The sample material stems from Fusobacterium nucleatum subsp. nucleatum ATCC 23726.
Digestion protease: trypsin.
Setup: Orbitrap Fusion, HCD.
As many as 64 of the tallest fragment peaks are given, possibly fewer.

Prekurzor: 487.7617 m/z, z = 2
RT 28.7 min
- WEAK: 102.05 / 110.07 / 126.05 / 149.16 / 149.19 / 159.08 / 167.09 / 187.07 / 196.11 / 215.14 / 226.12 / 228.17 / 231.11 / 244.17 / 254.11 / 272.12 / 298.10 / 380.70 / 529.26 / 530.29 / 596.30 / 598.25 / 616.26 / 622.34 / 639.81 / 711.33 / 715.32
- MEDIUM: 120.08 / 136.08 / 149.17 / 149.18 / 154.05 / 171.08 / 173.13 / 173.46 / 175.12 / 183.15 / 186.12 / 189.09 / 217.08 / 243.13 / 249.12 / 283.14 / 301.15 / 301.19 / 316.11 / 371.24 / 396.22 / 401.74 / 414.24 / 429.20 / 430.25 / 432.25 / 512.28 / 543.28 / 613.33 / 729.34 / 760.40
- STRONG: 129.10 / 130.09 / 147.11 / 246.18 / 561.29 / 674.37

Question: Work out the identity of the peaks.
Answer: y1-H2O at 129.10, y6 at 674.37, y1 at 147.11, y2 at 246.18, y5 at 561.29, y1-NH3 at 130.09, b3-H2O at 283.14, y4 at 432.25, b5 at 543.28, b4 at 414.24, internal EGE at 316.11, internal IEGE at 429.20, y8++ at 430.25, b3 at 301.15, b4-H2O at 396.22, b7 at 729.34, y7++ at 401.74, y2-H2O at 228.17, immonium E at 102.05, internal EGE-H2O at 298.10, b7-H2O at 711.33

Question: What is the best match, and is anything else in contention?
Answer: DGKIEGEVK
How sure: 99%
Alternatives: none

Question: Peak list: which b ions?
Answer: b3, b4, b5 and b7.

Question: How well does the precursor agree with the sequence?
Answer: Error +0.8 ppm vs. calculated m/z 487.7613.

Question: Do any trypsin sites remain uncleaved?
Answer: Missed cleavages: 1; C-terminal to K3.